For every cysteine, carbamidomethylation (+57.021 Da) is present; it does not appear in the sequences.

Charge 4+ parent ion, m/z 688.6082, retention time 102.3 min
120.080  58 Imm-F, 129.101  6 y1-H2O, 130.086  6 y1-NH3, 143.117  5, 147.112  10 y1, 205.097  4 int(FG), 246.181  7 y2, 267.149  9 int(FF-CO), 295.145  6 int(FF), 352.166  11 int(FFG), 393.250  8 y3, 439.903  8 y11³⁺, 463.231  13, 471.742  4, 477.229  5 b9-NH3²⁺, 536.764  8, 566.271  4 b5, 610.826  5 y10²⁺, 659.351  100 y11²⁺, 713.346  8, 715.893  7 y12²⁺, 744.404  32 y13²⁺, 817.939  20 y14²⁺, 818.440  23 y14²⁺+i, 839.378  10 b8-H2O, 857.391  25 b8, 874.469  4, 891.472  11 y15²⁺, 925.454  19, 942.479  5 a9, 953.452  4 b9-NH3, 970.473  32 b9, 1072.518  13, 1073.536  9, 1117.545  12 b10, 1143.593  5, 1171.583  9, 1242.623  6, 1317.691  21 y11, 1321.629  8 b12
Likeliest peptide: TVHNNFSGLFFGIPFTRPNPDFVK
Estimated probability: 99%
Mods: none; Chemical formula: C131H187N33O33; Theoretical neutral mass: 2750.3969 Da; Protein match: Rhodanese-like domain-containing protein 9 (KIW84_032379, A0A9D5AYL7); Species: Pisum sativum; Neutral mass: 2750.404 Da

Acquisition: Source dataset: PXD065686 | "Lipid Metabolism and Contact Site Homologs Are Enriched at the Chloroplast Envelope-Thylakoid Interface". Organism of origin: Lathyrus oleraceus. Sample conditions: material: chloroplast membrane fraction; extract: sucrose gradient membrane fraction, in-gel tryptic digest. Enzyme used for proteolysis: trypsin. For these measurements the instrument was Orbitrap Eclipse.